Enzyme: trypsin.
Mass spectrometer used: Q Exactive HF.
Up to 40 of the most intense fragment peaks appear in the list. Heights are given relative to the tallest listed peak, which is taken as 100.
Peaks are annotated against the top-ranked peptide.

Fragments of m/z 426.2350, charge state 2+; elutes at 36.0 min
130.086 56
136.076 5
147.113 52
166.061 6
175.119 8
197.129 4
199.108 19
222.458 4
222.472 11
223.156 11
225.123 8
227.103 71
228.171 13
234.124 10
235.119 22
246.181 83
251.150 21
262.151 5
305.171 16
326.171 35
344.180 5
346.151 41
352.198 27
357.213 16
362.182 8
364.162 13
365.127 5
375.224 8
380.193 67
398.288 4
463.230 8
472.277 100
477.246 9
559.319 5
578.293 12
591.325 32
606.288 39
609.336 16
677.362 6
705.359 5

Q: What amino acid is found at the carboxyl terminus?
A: Lysine (K).

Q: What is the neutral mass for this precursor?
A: Using (m/z − 1.00728) × 2, the mass is 850.455 Da.

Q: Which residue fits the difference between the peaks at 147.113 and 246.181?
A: With a residue mass of 99.068, valine (V) matches the gap of 99.068.

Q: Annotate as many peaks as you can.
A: y4 at 472.277; y2 at 246.181; internal PE at 227.103; b3 at 380.193; y1-NH3 at 130.086; y1 at 147.113; internal HPE-H2O at 346.151; b5 at 606.288; internal PEV at 326.171; y5-H2O at 591.325; a3 at 352.198; internal HP at 235.119; internal LH at 251.150; internal PE-CO at 199.108; y5 at 609.336; y5++ at 305.171; y3-H2O at 357.213; y2-H2O at 228.171; internal HPE at 364.162; a5 at 578.293; internal LH-CO at 223.156; b4 at 477.246; y3 at 375.224; internal HPEV at 463.230; b2-H2O at 225.123; b3-H2O at 362.182; a6 at 677.362; b6-H2O++ at 344.180; b6 at 705.359

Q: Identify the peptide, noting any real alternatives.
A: [+42.0106]-SLHPEVK (0.99)

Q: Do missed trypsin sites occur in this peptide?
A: Zero.

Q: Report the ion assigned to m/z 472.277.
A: The ion y4 accounts for m/z 472.277: the last 4 residues (PEVK), charge 1+.

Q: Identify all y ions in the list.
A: y1, y2, y3, y4 and y5.

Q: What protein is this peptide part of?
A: Co-chaperone protein p23 (KK1_027229, A0A151S880), residues 1 to 7.